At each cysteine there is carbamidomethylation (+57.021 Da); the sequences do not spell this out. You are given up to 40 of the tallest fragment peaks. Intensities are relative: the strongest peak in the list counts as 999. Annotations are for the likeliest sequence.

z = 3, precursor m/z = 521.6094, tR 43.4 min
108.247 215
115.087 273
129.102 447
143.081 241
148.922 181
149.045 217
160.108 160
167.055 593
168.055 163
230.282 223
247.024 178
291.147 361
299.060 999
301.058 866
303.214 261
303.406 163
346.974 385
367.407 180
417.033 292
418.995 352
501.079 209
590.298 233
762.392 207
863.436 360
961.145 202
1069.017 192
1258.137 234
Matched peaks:
863.436 → y7
115.087 → a2
303.214 → y2
143.081 → b2
590.298 → y10 2+
762.392 → y6
Best candidate: AAQLGMKTACVEKR
Reliability: 90%
Formula: C64H115N21O20S2
Matched intensity: 19%
Observed mass: 1561.806 Da
Order not shown by the fragments: Q3-L4, G5-K7, A9-E12, K13-R14

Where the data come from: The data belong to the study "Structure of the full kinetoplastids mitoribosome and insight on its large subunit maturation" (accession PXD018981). The study covers Leishmania tarentolae and Trypanosoma cruzi cruzi. Proteolytic enzyme: trypsin. Mass spectrometer used: Q Exactive.